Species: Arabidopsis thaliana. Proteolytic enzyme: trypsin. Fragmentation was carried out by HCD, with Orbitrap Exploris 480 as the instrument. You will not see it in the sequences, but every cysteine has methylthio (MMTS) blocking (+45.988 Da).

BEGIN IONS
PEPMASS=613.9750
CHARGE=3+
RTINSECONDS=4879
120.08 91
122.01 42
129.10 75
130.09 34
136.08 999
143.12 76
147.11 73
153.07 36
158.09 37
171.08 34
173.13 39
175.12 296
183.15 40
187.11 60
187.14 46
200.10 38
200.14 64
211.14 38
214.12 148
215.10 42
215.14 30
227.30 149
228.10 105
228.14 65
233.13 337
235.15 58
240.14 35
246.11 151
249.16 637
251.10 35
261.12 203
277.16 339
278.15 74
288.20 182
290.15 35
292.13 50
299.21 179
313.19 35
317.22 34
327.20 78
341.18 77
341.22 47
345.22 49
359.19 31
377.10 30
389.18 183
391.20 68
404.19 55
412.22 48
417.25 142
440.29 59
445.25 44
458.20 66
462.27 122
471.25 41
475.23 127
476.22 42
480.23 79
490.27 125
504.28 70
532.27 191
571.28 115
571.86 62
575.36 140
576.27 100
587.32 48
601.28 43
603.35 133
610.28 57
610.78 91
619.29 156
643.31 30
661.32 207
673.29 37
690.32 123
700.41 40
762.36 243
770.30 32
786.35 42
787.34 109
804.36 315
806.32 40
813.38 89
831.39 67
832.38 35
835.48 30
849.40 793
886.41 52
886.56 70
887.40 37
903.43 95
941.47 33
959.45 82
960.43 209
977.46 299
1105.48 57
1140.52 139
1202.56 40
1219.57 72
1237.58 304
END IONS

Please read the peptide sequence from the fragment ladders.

With a charge of 3+, the precursor at m/z 613.9750 amounts to 1838.903 Da as a neutral molecule.

y ions read from the C-terminal end; the starting point is water plus a proton (19.018):
y1 175.12: +156.10 = R
y2 288.20: +113.08 = L/I
y3 417.25: +129.05 = E
y4 532.27: +115.02 = D
y5 661.32: +129.05 = E
y6 762.36: +101.04 = T
y7 849.40: +87.04 = S
y8 977.46: +128.06 = Q
y9 1140.52: +163.06 = Y
y10 1237.58: +97.06 = P
From the end of the y ladder to the whole peptide (MH+): 602.33 = a gap (residues unknown)

b series (read from the N-terminus; start 1.007, a proton):
b2 277.16: +276.15 = a gap that could be L/I + Y
b? 490.27: +213.11 = a gap that could be G + R, or N + V
b? 603.35: +113.08 = L/I
b? 700.41: +97.06 = P

Combined: [276.15][213.11]LPYQSTEDELR. These steps give only the mass of each gap. L = Leu or Ile.

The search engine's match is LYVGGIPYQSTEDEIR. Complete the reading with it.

276.15 Da is LY, whose residues add up to 276.147.
213.11 Da is VGG, whose residues add up to 213.111.
Whole peptide: calculated 1838.905 Da, measured 1838.903.

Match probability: 0.99
Peak annotations:
  136.08 immonium Y
  158.09 y1-NH3
  175.12 y1
  183.15 internal IP-CO
  211.14 internal IP
  214.12 internal VGG
  228.14 internal GGI
  233.13 internal PY-CO
  249.16 a2
  261.12 internal PY
  277.16 b2
  288.20 y2
  292.13 internal YQ
  327.20 internal VGGI
  389.18 internal PYQ
  417.25 y3
  462.27 a5
  480.23 y8-H2O++
  490.27 b5
  532.27 y4
  575.36 a6
  603.35 b6
  610.28 y10-H2O++
  610.78 y10-NH3++
  619.29 y10++
  643.31 y5-H2O
  661.32 y5
  700.41 b7
  762.36 y6
  831.39 y7-H2O
  832.38 y7-NH3
  849.40 y7
  959.45 y8-H2O
  960.43 y8-NH3
  977.46 y8
  1140.52 y9
  1219.57 y10-H2O
  1237.58 y10